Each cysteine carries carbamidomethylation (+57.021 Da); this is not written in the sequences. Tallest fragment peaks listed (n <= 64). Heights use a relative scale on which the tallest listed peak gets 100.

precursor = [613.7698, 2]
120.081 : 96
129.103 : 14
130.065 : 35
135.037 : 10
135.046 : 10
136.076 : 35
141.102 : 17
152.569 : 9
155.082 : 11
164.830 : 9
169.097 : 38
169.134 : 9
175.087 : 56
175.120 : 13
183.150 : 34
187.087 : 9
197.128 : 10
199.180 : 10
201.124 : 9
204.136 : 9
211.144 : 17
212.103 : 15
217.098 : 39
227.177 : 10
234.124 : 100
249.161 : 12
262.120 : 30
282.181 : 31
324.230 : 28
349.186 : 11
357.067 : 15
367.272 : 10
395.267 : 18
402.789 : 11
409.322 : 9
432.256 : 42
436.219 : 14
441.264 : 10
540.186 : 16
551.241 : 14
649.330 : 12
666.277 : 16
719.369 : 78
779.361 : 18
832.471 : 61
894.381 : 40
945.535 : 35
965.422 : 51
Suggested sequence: NFADIDDSW[+15.9949]K
Confidence in the match: fair
Precursor neutral mass: 1225.525 Da
Peak annotations: 349.186 (y2), 436.219 (y3), 551.241 (y4), 666.277 (y5), 779.361 (y6), 894.381 (y7), 965.422 (y8), 262.120 (b2), 129.103 (y1-H2O), 234.124 (a2), 120.081 (Imm-F)

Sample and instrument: The sample comes from Homo sapiens. The study screens for proteins that interact with the proteasome in human HCT116 cells. Cells with an endogenous PSMD6-EGFP-3xFLAG knock-in and untagged wild-type cells were formaldehyde cross-linked, and proteasome complexes were affinity-purified with anti-FLAG beads for LC-MS/MS, with wild type as the background control. Sample conditions: strain: HCT116; material: cells; treatment: formaldehyde cross-linking 0.2%; extract: anti-FLAG pull-down, FLAG peptide elution. The proteins underwent trypsin digestion. Instrument and fragmentation method: Q Exactive, HCD.